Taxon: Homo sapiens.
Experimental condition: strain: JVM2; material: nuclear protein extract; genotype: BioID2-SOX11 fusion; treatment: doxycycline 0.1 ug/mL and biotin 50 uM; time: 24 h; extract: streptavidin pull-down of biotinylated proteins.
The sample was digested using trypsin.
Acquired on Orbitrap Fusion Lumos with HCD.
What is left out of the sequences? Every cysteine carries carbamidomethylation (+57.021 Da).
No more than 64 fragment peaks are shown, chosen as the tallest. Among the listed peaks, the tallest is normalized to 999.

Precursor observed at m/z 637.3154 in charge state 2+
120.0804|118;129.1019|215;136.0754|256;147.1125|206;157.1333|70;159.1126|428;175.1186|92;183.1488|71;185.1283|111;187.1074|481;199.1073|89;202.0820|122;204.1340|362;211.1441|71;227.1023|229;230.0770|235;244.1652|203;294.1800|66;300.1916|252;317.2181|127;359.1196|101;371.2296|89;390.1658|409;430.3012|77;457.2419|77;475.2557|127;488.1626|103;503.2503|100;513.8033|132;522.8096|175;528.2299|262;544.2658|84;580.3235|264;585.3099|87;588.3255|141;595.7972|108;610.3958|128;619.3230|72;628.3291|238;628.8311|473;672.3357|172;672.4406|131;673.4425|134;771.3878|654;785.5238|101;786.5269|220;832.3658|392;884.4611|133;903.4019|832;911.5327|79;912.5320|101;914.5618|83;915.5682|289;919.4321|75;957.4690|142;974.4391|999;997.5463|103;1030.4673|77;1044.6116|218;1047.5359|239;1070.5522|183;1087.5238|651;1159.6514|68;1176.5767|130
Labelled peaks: {"147.1125": "y1 +K", "294.1800": "y2 +F", "457.2419": "y3 +Y", "672.3357": "y5 +SQ", "832.3658": "y6 +C", "903.4019": "y7 +A", "974.4391": "y8 +A", "1087.5238": "y9 +L", "544.2658": "y9²⁺", "187.1074": "b2 +SV", "300.1916": "b3 +L", "371.2296": "b4 +A", "129.1019": "y1-H2O", "159.1126": "a2", "120.0804": "imm(F)", "136.0754": "imm(Y)"}
Assignment: SVLAACSQYFK [confident]
Mods: only the fixed ones
Mass error: -0.8 ppm
Explained intensity: 40%
Backbone bonds with an ion: 8 of 10
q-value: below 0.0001
Protein: Zinc finger and BTB domain-containing protein 7A (ZBTB7A, O95365)
Protein positions: 50-60
Protein's organism: Homo sapiens
Residues whose order the peaks leave open: S1-V2, S7-Q8